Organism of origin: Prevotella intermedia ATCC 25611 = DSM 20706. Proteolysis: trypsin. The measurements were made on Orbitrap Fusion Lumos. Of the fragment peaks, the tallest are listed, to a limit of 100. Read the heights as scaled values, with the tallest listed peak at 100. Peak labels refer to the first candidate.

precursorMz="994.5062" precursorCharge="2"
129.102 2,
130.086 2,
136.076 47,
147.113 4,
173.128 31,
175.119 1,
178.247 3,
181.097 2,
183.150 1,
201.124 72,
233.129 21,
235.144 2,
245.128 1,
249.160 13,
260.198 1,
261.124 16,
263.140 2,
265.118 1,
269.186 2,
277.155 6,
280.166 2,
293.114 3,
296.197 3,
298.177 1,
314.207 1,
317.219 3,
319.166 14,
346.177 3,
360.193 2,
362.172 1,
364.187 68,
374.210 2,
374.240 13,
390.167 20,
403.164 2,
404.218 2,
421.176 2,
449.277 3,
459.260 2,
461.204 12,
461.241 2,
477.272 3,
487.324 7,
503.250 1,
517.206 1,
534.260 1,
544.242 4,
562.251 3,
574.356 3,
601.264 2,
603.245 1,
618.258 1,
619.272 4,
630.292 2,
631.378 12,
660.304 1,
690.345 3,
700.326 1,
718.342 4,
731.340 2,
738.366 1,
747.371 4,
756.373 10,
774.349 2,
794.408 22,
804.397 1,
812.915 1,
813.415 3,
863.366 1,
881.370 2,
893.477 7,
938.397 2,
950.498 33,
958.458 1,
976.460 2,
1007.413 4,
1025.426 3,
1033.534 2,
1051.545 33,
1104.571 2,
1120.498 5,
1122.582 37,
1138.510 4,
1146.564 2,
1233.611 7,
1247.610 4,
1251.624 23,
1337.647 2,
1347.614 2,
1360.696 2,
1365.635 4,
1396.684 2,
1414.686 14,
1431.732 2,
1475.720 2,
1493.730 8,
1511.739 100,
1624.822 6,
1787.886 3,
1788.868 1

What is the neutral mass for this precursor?
Neutral mass = 2 × (m/z − 1.00728) = 1986.998 Da.

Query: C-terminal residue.
Lysine (K).

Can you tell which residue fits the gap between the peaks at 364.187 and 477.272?
The residue mass of leucine or isoleucine (L/I) is 113.084, which matches the gap of 113.085.

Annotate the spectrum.
147.11 [y1]; 260.20 [y2]; 317.22 [y3]; 374.24 [y4]; 487.32 [y5]; 574.36 [y6]; 631.38 [y7]; 794.41 [y8]; 893.48 [y9]; 950.50 [y10]; 1051.55 [y11]; 1122.58 [y12]; 1251.62 [y13]; 1414.69 [y14]; 1511.74 [y15]; 756.37 [y15^2]; 1624.82 [y16]; 812.92 [y16^2]; 1787.89 [y17]; 201.12 [b2]; 364.19 [b3]; 477.27 [b4]; 129.10 [y1-H2O]; 130.09 [y1-NH3]; 1033.53 [y11-H2O]; 1104.57 [y12-H2O]; 1233.61 [y13-H2O]; 1396.68 [y14-H2O]; 1493.73 [y15-H2O]; 747.37 [y15-H2O^2]; 804.40 [y16-NH3^2]; 346.18 [b3-H2O]; 459.26 [b4-H2O]; 173.13 [a2]; 449.28 [a4]; 233.13 [internal PY-CO]; 235.14 [internal VY-CO]; 249.16 [internal YL-CO]; 261.12 [internal PY]; 263.14 [internal VY]; 265.12 [internal YE-CO]; 277.16 [internal YL]; 293.11 [internal YE]; 374.21 [internal YLP]; 390.17 [internal PYE]; 421.18 [internal TGVM[+31.9898]]; 461.20 [internal PYEA]; 503.25 [internal LPYE]; 562.25 [internal PYEAT]; 619.27 [internal PYEATG]; 136.08 [imm(Y)]

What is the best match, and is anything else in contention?
TVYLPYEATGVM[+31.9898]GSIGGIK
Conf.: probable, 90%
Could also be: -

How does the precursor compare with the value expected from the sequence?
Calc. m/z 994.5059, error +0.3 ppm.

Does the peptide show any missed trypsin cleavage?
No, none.

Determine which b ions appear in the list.
b2, b3 and b4.

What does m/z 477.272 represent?
What appears at m/z 477.272 is b4, namely the first 4 residues (TVYL), charge 1+.